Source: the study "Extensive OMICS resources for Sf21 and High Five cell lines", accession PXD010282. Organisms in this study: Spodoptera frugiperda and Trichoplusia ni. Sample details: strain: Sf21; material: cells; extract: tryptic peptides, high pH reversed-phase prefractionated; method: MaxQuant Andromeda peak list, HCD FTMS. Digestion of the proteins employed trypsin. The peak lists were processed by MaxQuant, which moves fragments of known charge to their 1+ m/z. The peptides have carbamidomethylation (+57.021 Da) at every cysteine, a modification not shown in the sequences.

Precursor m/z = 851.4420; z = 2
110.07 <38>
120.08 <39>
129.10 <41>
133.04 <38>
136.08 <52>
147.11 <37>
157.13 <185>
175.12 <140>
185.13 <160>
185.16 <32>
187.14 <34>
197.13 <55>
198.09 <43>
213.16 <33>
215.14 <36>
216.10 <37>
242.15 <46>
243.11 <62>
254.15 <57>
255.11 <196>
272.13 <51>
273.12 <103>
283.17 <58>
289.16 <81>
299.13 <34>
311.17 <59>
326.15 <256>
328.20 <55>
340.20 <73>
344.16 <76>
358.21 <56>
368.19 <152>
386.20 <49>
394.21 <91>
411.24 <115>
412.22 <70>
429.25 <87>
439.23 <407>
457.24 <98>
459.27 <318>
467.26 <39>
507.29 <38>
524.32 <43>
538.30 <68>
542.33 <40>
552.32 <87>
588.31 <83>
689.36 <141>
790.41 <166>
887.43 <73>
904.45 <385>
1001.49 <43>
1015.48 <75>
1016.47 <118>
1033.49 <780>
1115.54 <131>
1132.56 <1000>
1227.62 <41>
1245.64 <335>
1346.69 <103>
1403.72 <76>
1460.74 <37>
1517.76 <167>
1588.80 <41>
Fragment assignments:
  175.12 y1+ +R
  289.16 y2+ +N
  459.27 y4+ +GL
  588.31 y5+ +E
  689.36 y6+ +T
  790.41 y7+ +T
  904.45 y8+ +N
  1033.49 y9+ +E
  1132.56 y10+ +V
  1245.64 y11+ +I
  1346.69 y12+ +T
  1403.72 y13+ +G
  1460.74 y14+ +G
  1517.76 y15+ +G
  1588.80 y16+ +A
  185.13 b2+ +IA
  242.15 b3+ +G
  457.24 b6+ +GGT
  272.13 y2-NH3+
  887.43 y8-NH3+
  1015.48 y9-H2O+
  1016.47 y9-NH3+
  1115.54 y10-NH3+
  439.23 b6-H2O+
  552.32 b7-H2O+
  157.13 a2+
  429.25 a6+
  185.16 int. IV-CO
  187.14 int. TI-CO
  197.13 int. TI-H2O
  198.09 int. NT-H2O
  213.16 int. IV
  215.14 int. TI
  216.10 int. NT
  243.11 int. AGGG
  273.12 int. GGGT
ID: IAGGGTIVENTTEGLNR [near certain]
Formula: C70H120N22O27; Share of listed intensity explained: 75%; Backbone bonds with an ion: 15 of 16; Precursor neutral mass: 1700.869 Da